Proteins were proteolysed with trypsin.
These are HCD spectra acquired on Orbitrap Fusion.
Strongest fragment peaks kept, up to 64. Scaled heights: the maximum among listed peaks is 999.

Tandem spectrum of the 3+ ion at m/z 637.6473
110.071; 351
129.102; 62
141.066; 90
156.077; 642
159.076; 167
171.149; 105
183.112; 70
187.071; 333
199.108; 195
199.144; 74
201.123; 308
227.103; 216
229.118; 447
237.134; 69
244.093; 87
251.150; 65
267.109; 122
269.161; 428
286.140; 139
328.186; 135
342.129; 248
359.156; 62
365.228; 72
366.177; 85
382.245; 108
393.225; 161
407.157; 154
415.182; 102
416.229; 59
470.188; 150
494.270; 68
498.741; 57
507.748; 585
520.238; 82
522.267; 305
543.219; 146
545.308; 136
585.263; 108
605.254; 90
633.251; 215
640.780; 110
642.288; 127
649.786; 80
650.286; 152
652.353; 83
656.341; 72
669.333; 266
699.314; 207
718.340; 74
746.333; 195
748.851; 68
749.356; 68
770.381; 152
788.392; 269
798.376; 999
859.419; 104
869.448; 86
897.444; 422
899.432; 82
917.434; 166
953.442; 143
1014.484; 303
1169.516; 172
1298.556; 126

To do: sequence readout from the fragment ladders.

The neutral mass calculated from the precursor m/z 637.6473 and charge 3+ is 1909.920 Da.

y series, read from the C-terminus, starting from water plus a proton (19.018):
y1 156.077: +137.059 = H
y2 269.161: +113.084 = L/I
y3 382.245: +113.084 = L/I
y4 545.308: +163.063 = Y
y6 788.392: +243.084 = possibly D + Q, or E + N, or G + W (order not shown)
y7 917.434: +129.042 = E
y8 1014.484: +97.050 = P
MH+ minus the last y ion: 896.44 = residues not identified by this step

From the N-terminus, the b series, with one proton (1.007) as its origin:
b? 393.225: +392.218 = residues not identified by this step
b? 522.267: +129.042 = E
b? 669.333: +147.066 = F
b? 798.376: +129.043 = E
b? 897.444: +99.068 = V

So far the sequence reads {392.218}EFEVPE{243.084}YLLH, with masses in place of the unread parts. Mass does not tell L from I, so L stands for either.

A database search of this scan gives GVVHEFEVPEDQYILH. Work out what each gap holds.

392.218: GVVH, 392.217 by calculation
243.084: DQ, 243.086 by calculation
The peptide's calculated mass is 1909.921 Da.

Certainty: near certain
Identified fragments: y1 +H 156.077, y2 +L 269.161, y3 +I 382.245, y4 +Y 545.308, y6 +DQ 788.392, y7 +E 917.434, y8 +P 1014.484, y8 2+ 507.748, b4 393.225, b5 +E 522.267, b6 +F 669.333, b7 +E 798.376, b8 +V 897.444, y2-H2O 251.150, y5-NH3 656.341, y6-H2O 770.381, y7-H2O 899.432, y8-H2O 2+ 498.741, a2 129.102, a4 365.228, a5 494.270, a8 869.448, int. VV-CO 171.149, int. PE-CO 199.108, int. VV 199.144, int. EV-CO 201.123, int. PE 227.103, int. EV 229.118, int. VH 237.134, int. DQ 244.093, int. HE 267.109, int. PED 342.129, int. VHE 366.177, int. DQY 407.157, int. PEDQ 470.188, int. DQYI 520.238, int. HEFE 543.219, int. PEDQY 633.251, int. PEDQYI 746.333, Imm-H 110.071